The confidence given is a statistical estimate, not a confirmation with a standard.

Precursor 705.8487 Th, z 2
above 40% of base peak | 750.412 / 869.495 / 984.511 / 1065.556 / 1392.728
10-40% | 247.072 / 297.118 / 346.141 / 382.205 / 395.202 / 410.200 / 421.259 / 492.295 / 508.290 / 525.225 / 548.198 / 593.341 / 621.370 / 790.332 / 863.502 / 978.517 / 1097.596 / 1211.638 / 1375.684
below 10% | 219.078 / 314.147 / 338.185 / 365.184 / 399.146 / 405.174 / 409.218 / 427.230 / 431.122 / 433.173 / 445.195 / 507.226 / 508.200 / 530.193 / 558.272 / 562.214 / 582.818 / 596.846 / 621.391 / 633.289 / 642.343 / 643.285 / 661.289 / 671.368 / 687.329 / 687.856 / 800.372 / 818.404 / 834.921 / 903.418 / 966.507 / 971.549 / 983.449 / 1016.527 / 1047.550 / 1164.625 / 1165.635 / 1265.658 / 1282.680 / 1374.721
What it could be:
#1 MDVSDLELLGYR, 0.99
PTMs: none
Precursor mass error: -2.3 ppm
Explained intensity: 43%
Cleavages seen: 9 of 11
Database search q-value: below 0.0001
Source protein: Translocation and assembly module TamB C-terminal domain-containing protein (CCNA_01676, A0A0H3C8I6)
Protein positions: 376-387
Precursor neutral mass: 1409.683 Da
Stretches of unproven order: M1-D2, Y11-R12
Marked peaks:
750.412 → y6
1065.556 → y9
395.202 → y3
508.290 → y4
621.370 → y5
978.517 → y8
863.502 → y7
346.141 → b3
247.072 → b2
548.198 → b5
790.332 → b7
903.418 → b8
661.289 → b6
582.818 → y10(2+)
433.173 → b4
1165.635 → y10 iso1
1164.625 → y10
338.185 → y2
530.193 → b5-H2O
643.285 → b6-H2O
1047.550 → y9-H2O
633.289 → a6
219.078 → a2
445.195 → internal SDLE
Likely interfering peptide: QANIDYLTAFVR, charge 2, m/z 705.87; its peaks: b3 314.147, b4 427.230, y4 492.295, y5 593.341, b7 818.404, y8 984.511, y9 1097.596, y10 1211.638, y11 1282.680

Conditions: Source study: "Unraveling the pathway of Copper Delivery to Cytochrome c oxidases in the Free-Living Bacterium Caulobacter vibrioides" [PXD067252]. Source species: Caulobacter vibrioides NA1000. Sample conditions: strain: NA1000; material: whole cells. Protein digestion was performed with trypsin. What were the spectra measured on? timsTOF Pro.